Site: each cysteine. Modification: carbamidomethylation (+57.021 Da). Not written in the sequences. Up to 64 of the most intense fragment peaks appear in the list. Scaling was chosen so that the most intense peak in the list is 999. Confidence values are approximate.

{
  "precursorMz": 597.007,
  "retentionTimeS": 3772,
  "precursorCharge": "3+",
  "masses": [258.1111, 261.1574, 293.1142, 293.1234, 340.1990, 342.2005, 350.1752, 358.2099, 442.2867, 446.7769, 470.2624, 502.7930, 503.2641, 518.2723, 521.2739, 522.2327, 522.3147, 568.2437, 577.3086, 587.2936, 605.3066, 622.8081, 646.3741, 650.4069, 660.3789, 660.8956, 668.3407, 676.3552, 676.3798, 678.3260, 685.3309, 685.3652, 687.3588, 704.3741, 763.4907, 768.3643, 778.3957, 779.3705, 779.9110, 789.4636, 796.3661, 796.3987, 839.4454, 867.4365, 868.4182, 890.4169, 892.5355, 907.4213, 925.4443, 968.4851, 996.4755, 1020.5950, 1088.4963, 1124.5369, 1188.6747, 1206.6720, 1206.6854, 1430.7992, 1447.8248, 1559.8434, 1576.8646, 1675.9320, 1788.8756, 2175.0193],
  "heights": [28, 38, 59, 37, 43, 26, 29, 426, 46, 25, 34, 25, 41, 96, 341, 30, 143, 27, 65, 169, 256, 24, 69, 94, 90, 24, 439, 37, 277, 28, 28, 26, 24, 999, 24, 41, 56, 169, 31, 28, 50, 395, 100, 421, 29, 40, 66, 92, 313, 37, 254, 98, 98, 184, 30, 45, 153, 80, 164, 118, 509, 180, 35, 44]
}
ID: IVEQLWQELKPLHR
Probability: 99%
Close rivals: none
Cleavages seen: 10 of 13
Order not shown by the fragments: P11-R14
Peak annotations: b3 (342.2005), y7(2+) (446.7769), b4 (470.2624), y4 (522.3147), y5 (650.4069), y10(2+) (660.3789), y6 (763.4907), y7 (892.5355), y8 (1020.5950), y9-18 (1188.6747), y9 (1206.6720), y11-17 (1430.7992), y11 (1447.8248), y12-17 (1559.8434), y12 (1576.8646), y13 (1675.9320)
Probable second peptide in the scan: DRFVSVYEQFYPGGK (3+, m/z 597.96): y3 (261.1574), y4 (358.2099), b4 (518.2723), y5 (521.2739), b5 (605.3066), y6 (668.3407), b6 (704.3741), y7 (796.3987), b7 (867.4365), y8 (925.4443), b8 (996.4755), b9 (1124.5369)

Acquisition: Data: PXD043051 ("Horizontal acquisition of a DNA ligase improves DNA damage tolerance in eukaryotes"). The biological source of the sample is Adineta vaga. Conditions of this sample: material: whole animal soluble protein extract. Protease: trypsin. Tandem mass spectra were obtained on timsTOF Pro.